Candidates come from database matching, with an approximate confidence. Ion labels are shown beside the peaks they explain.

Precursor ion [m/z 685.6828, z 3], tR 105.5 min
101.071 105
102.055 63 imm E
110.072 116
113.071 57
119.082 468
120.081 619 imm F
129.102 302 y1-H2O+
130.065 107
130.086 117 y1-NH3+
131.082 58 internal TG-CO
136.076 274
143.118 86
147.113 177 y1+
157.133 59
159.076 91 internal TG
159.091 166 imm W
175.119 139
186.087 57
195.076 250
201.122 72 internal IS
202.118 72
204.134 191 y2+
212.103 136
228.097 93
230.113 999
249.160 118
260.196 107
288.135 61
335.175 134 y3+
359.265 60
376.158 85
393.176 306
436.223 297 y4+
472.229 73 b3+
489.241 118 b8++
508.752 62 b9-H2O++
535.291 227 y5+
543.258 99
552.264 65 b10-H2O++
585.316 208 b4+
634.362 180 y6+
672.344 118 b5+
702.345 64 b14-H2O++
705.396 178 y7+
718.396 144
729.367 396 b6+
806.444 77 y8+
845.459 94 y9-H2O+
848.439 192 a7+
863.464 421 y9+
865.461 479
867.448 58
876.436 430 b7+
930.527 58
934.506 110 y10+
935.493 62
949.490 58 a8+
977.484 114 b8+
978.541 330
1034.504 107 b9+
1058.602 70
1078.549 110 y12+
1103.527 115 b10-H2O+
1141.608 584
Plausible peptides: {"REWISGFTGSAGTAVVTMGK": "99%"}
Modified residues: none | Elemental formula: C90H143N25O28S | Calculated mass: 2054.0255 Da | Mass error: +0.5 ppm | Matched intensity: 51% | Protein: Xaa-Pro aminopeptidase 2 (Xpnpep2, B1AVD1) | Taxon: Mus musculus | Observed mass: 2054.027 Da
Likely also present: TQYIFNNMVLK (2+), giving b2+ 230.113, y2+ 260.196, y3+ 359.265, b3+ 393.176, y6+ 718.396, y7+ 865.461, y8+ 978.541, y9+ 1141.608

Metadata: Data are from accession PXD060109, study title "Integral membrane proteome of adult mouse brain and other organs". Taxonomy: Mus musculus. Label-free quantitative proteomics of integral membrane fractions from brain and other organs of adult wild-type mice, used to compare the abundance of calcium transport systems (PMCA, NCX, SERCA) across tissues. There is one run per tissue. Conditions of this sample: genotype: wild type; material: intestine; extract: integral membrane fraction (carbonate-extracted); time: adult. Protein cleavage by trypsin.